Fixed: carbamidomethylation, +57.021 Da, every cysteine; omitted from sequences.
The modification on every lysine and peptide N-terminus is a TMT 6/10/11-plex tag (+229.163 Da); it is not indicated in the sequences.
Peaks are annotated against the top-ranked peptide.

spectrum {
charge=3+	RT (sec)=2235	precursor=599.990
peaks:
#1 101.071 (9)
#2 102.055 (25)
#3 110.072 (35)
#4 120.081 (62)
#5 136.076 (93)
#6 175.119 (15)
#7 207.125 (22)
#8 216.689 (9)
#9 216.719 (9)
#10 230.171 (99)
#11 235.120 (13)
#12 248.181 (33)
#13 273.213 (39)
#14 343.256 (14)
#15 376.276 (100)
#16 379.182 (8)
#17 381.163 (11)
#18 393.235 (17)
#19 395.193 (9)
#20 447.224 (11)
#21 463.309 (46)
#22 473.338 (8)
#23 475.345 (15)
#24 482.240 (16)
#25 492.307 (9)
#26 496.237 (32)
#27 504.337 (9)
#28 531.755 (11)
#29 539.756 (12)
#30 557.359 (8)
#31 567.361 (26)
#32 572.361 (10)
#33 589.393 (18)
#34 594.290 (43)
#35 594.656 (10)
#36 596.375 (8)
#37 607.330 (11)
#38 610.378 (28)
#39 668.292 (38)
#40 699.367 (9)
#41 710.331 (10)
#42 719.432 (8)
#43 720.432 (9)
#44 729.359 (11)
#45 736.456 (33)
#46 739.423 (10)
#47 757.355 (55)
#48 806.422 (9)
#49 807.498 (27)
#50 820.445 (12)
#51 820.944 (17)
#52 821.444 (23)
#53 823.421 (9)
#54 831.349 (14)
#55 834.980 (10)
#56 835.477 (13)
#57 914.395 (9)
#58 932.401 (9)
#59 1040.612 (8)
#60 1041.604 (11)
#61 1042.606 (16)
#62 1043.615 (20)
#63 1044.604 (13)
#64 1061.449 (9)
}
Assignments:
m/z 376.276: y1 +K
m/z 475.345: y2 +V
m/z 589.393: y3 +N
m/z 736.456: y4 +F
m/z 807.498: y5 +A
m/z 1041.604: y7 +PH
m/z 447.224: b2 +GC
m/z 594.290: b3 +F
m/z 757.355: b4 +Y
m/z 496.237: b6²⁺ +PH
m/z 531.755: b7²⁺ +A
m/z 572.361: y3-NH3
m/z 719.432: y4-NH3
m/z 729.359: a4
m/z 207.125: internal-PH-CO
m/z 235.120: internal-PH
m/z 110.072: imm. H
m/z 120.081: imm. F
m/z 136.076: imm. Y
m/z 230.171: intact tag
Possible peptides:
1. GCFYPHAFNVK	99%
Elemental formula: C79[13C]8H126N18[15N]2O19S | Calculated mass: 1796.9438 Da | Intensity explained: 52% | Organism: Rattus norvegicus | Neutral mass: 1796.948 Da | Order taken from the database: G1-C2, P5-H6

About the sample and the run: The sample analysed here came from Rattus norvegicus. The sample: material: adenohypophysis; multiplexed conditions: negative control and GnRH (gonadorelin) treated. Digestion: trypsin. These are HCD spectra acquired on Q Exactive HF.